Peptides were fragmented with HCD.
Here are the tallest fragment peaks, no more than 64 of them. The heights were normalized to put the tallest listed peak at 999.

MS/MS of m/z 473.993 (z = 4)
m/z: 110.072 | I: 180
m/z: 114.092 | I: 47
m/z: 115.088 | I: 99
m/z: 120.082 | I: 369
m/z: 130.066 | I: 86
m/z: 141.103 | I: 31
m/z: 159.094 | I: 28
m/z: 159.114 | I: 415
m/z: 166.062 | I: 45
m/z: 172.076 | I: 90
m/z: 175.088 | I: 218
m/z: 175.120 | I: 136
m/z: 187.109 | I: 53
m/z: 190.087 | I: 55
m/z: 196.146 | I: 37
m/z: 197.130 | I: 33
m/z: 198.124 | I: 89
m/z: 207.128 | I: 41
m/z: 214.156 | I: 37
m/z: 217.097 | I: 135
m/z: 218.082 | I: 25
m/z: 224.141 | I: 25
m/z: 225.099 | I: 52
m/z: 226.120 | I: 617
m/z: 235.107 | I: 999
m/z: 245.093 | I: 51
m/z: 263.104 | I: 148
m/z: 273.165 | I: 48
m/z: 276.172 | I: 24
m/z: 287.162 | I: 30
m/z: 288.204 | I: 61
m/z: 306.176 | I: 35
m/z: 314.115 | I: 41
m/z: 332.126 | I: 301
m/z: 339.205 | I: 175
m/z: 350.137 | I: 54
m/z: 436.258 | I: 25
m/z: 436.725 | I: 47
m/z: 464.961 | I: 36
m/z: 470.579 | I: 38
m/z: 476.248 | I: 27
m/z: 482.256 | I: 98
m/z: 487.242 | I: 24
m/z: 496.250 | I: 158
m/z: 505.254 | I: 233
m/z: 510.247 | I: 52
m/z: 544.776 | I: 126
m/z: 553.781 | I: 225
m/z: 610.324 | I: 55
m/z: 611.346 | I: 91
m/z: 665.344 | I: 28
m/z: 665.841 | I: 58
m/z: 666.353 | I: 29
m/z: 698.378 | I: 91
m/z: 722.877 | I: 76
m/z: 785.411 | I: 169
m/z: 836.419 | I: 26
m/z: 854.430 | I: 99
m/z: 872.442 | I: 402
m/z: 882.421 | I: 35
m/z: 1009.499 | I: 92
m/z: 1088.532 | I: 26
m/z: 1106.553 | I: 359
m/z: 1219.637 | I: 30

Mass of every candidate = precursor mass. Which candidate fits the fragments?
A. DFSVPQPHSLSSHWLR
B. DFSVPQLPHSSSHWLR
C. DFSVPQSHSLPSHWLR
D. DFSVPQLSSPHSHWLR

(B)
Match counts for b and y ions: 12 for A, 18 for B, 11 for C and 13 for D.

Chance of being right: 99%
Marked peaks:
235.11 → a2
226.12 → int. PQ
159.11 → int. SV-CO
872.44 → y7
120.08 → Imm-F
1106.55 → y9
332.13 → b3-H2O
505.25 → y8 2+
553.78 → y9 2+
110.07 → Imm-H
339.21 → int. PQL
785.41 → y6
496.25 → y8-H2O 2+
263.10 → b2
175.12 → y1
544.78 → y9-H2O 2+
854.43 → y7-H2O
482.26 → y12 3+
1009.50 → y8
611.35 → y4
698.38 → y5
198.12 → int. PQ-CO
722.88 → y12 2+
288.20 → y2
665.84 → y11-NH3 2+
610.32 → y10 2+
350.14 → b3
187.11 → int. SV
225.10 → int. HS
245.09 → b2-H2O
436.73 → y7 2+
306.18 → y4 2+
197.13 → int. VP
1219.64 → y10
159.09 → Imm-W
665.34 → y11-H2O 2+
436.26 → int. PQLP